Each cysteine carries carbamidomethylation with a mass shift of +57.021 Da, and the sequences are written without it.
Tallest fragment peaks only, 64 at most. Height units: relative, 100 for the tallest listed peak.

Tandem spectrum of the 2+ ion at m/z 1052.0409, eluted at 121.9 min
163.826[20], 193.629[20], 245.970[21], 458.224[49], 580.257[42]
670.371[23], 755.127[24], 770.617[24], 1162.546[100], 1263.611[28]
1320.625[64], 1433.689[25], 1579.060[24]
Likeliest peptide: ISEQIVIGTPGTVLDWCSK
Conf.: high
Modified residues: only the fixed ones
Elemental formula: C93H151N23O30S
Theoretical neutral mass: 2102.0718 Da
Precursor mass error: -2.2 ppm
Measured neutral mass: 2102.067 Da
Labelled peaks:
| m/z | ion |
|---|---|
| 1162.55 | y(10) |
| 1320.63 | y(12) |
| 458.22 | b(4) |
| 580.26 | y(4) |
| 1263.61 | y(11) |
| 1433.69 | y(13) |
| 670.37 | b(6) |

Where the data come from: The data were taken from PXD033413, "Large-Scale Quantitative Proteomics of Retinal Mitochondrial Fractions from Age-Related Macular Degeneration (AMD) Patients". Species sampled: Homo sapiens. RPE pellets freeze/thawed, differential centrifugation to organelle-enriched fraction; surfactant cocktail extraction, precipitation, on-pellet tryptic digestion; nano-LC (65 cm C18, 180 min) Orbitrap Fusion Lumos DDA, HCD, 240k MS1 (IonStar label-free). Sample conditions: material: retinal pigment epithelium, organelle-enriched fraction; clinical group: early AMD (Minnesota Grading System stage 2). Protease for the digest: trypsin. Data were collected on Orbitrap Fusion Lumos.